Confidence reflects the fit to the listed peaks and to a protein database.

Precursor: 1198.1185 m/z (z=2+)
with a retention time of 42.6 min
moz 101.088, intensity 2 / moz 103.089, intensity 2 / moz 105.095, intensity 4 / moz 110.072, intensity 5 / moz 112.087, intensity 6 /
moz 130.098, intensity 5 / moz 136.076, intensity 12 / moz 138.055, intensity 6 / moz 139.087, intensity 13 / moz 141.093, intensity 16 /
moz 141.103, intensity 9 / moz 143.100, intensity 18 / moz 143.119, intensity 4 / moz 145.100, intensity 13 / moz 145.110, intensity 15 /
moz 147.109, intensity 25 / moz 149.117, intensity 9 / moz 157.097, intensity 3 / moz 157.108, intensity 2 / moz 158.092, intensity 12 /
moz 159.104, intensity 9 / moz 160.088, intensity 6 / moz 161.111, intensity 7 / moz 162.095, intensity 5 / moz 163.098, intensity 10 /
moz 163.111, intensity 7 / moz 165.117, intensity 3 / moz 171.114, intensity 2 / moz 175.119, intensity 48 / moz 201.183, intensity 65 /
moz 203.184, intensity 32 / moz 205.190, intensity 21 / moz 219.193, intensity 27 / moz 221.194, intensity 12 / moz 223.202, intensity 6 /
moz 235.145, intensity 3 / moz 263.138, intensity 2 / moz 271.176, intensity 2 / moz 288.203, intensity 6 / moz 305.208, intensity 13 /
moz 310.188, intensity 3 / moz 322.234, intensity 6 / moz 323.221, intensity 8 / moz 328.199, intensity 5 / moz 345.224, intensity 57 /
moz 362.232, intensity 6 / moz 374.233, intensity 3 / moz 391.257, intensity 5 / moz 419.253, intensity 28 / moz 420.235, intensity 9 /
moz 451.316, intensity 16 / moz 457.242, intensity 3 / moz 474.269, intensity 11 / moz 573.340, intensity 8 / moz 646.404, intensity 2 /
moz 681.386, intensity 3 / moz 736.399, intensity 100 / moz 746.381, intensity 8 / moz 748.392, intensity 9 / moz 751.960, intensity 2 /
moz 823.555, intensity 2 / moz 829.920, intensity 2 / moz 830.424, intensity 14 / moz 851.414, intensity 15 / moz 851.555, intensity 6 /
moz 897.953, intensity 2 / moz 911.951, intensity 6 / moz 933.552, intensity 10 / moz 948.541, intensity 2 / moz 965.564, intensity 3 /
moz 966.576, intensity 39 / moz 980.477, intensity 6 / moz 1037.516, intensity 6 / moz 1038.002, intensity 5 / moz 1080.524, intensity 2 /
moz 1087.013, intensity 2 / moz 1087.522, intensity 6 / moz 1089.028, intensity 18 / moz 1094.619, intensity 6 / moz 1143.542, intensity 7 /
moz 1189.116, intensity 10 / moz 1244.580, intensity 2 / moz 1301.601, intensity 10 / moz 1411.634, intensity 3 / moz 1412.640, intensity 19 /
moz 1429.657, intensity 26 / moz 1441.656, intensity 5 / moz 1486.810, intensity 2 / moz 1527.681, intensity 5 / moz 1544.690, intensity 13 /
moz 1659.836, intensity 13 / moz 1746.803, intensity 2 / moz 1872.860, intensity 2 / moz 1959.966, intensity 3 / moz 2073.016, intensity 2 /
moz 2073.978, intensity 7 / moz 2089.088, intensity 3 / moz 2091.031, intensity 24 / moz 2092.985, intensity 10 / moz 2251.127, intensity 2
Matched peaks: imm(R-NH3) = 112.087 | imm(Y) = 136.076 | int. GL-CO = 143.119 | y1-H2O = 157.108 | y1-NH3 = 158.092 | int. GL = 171.114 | y1 = 175.119 | int. YV-CO = 235.145 | int. YV = 263.138 | y2-NH3 = 271.176 | y2 = 288.203 | y3-NH3 = 328.199 | y3 = 345.224 | a1 = 391.257 | b1 = 419.253 | y4-NH3 = 457.242 | y4 = 474.269 | y5 = 573.340 | y6 = 736.399 | a2 = 823.555 | b9^2 = 830.424 | y7 = 851.414 | b2 = 851.555 | b10^2 = 911.951 | b3 = 966.576 | y8 = 980.477 | y9 = 1143.542 | prec-H2O^2 = 1189.116 | y10 = 1244.580 | y11 = 1301.601 | y12-H2O = 1411.634 | y12-NH3 = 1412.640 | y12 = 1429.657 | y13-NH3 = 1527.681 | y13 = 1544.690 | b9 = 1659.836 | y14-NH3 = 1959.966 | b13-NH3 = 2091.031
Best match: [+304.2054]-NK[+304.2054]DQGTYEDYVEGLR
Assignment confidence: 99%
Formula: C90[13C]14H163N27[15N]2O35
Error: -2.2 ppm
Bonds covered: 14 of 14
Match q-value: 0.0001
From protein: Myosin light polypeptide 6 (MYL6, P60660)
Protein positions: 80-94
Organism: Homo sapiens
Precursor neutral mass: 2394.222 Da
Order not shown by the fragments: none

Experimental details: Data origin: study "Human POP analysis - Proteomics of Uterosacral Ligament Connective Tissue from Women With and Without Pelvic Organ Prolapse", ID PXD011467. The biological source of the sample is Homo sapiens. Recorded for this sample: material: uterosacral ligament connective tissue. The proteins underwent trypsin digestion. The measurements were made on Q Exactive.